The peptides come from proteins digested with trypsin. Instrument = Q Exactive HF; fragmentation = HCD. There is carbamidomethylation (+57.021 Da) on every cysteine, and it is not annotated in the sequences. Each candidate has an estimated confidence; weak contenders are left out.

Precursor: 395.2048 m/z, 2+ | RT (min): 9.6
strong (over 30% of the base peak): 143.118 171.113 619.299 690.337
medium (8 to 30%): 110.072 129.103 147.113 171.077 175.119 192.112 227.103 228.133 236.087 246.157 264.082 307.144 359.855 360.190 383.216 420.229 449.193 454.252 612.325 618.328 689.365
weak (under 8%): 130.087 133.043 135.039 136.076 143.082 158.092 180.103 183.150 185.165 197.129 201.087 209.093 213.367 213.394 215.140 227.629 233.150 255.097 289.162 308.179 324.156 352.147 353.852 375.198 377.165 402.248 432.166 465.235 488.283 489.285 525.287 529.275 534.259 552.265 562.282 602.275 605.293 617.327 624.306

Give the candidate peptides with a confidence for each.
1) VAGLCNR (prob. 99%)

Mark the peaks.
143.118 → a2
619.299 → y5
690.337 → y6
171.113 → b2
175.119 → y1
449.193 → y3
228.133 → b3
562.282 → y4
158.092 → y1-NH3
133.043 → immonium C(cam)
432.166 → y3-NH3
602.275 → y5-NH3
289.162 → y2

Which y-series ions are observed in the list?
y1, y2, y3, y4, y5 and y6.

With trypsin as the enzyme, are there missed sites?
No.